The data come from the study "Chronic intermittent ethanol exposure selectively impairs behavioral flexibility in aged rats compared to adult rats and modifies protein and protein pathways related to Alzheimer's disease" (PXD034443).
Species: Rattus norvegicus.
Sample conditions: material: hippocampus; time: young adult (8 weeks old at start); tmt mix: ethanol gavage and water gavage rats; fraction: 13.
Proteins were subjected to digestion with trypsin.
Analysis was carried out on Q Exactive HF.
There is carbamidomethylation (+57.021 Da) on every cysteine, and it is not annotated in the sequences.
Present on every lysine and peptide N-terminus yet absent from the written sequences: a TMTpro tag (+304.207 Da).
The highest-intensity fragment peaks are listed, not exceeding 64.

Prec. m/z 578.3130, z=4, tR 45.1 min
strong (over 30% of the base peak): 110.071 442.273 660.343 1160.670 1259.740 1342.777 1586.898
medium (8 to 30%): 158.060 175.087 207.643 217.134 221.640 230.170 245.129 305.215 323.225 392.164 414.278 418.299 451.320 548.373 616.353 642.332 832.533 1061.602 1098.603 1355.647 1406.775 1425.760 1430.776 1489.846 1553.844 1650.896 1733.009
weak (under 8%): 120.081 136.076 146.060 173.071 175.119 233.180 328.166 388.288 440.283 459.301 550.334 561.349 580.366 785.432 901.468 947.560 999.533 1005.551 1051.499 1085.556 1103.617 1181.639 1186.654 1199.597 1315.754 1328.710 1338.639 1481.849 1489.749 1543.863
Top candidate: HW(diox)PFM(ox)VVNDAGRPK (80%); or HW(diox)P(ox)FMVVNDAGRPK (10%)
Neutral mass: 2309.223 Da
Marked peaks for the first candidate: 660.343 = b2 | 1586.898 = y12-CH4SO | 1342.777 = y10-CH4SO | 442.273 = b1 | 1160.670 = y8 | 1259.740 = y9 | 110.071 = imm. H | 1489.846 = y11-CH4SO | 832.533 = y5 | 1061.602 = y7 | 1650.896 = y12 | 451.320 = y1 | 221.640 = b1(2+) | 414.278 = a1 | 1406.775 = y10 | 305.215 = tag ion | 217.134 = internal-PF-CO | 642.332 = b2-H2O | 548.373 = y2 | 392.164 = internal-PFM(ox) | 1553.844 = y11 | 245.129 = internal-PF | 120.081 = imm. F | 947.560 = y6 | 1051.499 = b5